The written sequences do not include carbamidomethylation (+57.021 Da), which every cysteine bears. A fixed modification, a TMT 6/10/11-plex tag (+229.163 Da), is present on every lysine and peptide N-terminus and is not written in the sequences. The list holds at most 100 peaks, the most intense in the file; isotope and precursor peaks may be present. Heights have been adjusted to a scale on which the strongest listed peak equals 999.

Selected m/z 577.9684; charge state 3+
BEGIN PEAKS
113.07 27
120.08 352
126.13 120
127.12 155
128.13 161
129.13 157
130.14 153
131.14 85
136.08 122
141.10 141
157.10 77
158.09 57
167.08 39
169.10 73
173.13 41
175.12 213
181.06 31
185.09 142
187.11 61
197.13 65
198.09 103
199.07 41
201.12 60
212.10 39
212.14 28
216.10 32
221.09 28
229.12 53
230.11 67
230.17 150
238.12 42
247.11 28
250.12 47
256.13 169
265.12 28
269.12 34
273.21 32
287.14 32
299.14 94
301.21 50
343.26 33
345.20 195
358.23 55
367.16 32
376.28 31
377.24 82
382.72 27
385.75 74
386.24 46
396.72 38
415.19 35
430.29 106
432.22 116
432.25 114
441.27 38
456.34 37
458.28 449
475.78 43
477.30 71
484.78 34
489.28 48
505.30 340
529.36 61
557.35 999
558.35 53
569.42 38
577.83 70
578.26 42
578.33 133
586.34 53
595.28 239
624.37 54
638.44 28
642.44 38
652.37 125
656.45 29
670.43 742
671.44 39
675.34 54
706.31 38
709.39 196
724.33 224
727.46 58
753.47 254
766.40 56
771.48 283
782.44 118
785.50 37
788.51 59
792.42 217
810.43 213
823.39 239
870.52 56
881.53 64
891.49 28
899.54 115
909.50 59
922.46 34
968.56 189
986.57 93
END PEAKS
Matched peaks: imm. F 120.08, b3 505.30, y7 823.39, y5 595.28, y6 724.33, b6-H2O 792.42, y1 175.12, b6 810.43, b5 709.39, reporter 128.13, reporter 129.13, reporter 127.12, reporter 130.14, tag ion 230.17, b4 652.37, imm. Y 136.08, reporter 126.13, a6 782.44, y4 432.22, reporter 131.14, a3 477.30, b7 909.50, y1-NH3 158.09, b2 358.23, a4 624.37, b1 301.21, y6-H2O 706.31, y4-NH3 415.19, y8 922.46, a1 273.21, y2-NH3 287.14, b7-H2O 891.49
Plausible peptides: {"AGFFGTVVEYGAER": "99%"}
PTMs: only the fixed ones; Elemental formula: C77[13C]4H119N18[15N]O23; Theoretical neutral mass: 1730.8831 Da; Bonds covered: 11 of 13

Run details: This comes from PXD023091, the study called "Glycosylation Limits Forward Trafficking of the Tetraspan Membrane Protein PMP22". Taxonomy: Homo sapiens. Recorded for this sample: strain: HEK293; material: cell lysate; treatment: anti-myc co-immunoprecipitation (PMP22 bait); extract: anti-myc immunoprecipitate; method: TMT 6-plex, MudPIT LC-MS/MS. The protease here was trypsin. Fragmentation: HCD.